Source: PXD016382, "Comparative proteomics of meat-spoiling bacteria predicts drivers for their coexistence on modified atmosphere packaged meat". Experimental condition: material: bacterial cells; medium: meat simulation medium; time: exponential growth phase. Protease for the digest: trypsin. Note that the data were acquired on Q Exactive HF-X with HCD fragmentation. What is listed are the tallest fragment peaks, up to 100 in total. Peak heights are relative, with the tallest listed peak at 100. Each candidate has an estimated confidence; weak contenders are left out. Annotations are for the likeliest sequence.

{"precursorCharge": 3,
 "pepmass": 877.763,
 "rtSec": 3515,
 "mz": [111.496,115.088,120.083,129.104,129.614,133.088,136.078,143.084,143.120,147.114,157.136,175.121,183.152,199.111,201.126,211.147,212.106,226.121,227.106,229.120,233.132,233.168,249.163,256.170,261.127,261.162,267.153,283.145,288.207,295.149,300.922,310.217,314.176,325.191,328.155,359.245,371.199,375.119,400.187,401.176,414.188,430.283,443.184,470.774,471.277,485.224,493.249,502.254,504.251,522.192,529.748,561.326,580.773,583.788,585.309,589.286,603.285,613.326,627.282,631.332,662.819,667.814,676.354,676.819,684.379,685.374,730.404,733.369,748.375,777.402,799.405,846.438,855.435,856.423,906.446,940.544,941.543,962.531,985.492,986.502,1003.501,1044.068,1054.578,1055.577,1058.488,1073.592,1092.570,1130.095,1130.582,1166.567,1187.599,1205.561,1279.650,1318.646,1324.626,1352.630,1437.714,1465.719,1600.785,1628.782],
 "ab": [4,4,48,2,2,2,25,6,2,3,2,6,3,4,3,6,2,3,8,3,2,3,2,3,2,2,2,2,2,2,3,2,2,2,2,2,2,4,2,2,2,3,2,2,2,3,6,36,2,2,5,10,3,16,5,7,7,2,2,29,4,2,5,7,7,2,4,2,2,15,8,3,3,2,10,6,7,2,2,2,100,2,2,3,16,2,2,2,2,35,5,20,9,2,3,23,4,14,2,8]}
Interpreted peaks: 175.121 y1 +R, 288.207 y2 +I, 359.245 y3 +A, 430.283 y4 +A, 561.326 y5 +M, 676.354 y6 +D, 777.402 y7 +T, 906.446 y8 +E, 1003.501 y9 +P, 502.254 y9 2+, 1166.567 y10 +Y, 583.788 y10 2+, 1279.650 y11 +I, 585.309 b5, 684.379 b6 +V, 799.405 b7 +N(deam), 856.423 b8 +G, 1058.488 b10 +SD, 529.748 b10 2+, 1205.561 b11 +F, 603.285 b11 2+, 1352.630 b12 +F, 676.819 b12 2+, 1465.719 b13 +I, 733.369 b13 2+, 1628.782 b14 +Y, 985.492 y9-H2O, 493.249 y9-H2O 2+, 667.814 b12-H2O 2+, 1437.714 a13, 1600.785 a14, 115.088 int. AA-CO, 143.084 int. AA, 199.111 int. PE-CO, 201.126 int. EV-CO, 227.106 int. PE, 229.120 int. EV, 233.132 int. YP-CO, 233.168 int. FI-CO, 256.170 int. AAI, 261.127 int. YP, 261.162 int. FI, 267.153 int. FF-CO, 295.149 int. FF, 328.155 int. PET, 375.119 int. N(deam)GSD, 443.184 int. PETD, 120.083 imm(F), 136.078 imm(Y), 986.502 y9-H2O iso1
Proposed sequence: ADRLEVN(deam)GSDFFIYPETDMAAIR
Probability: 0.99
Could also be: nothing close
Modifications: deamidation on N7
Molecular formula: C116H175N29O39S
Calculated monoisotopic mass: 2630.2323 Da
Explained intensity: 77%
Bonds covered: 17 of 22
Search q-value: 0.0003
Neutral mass: 2630.267 Da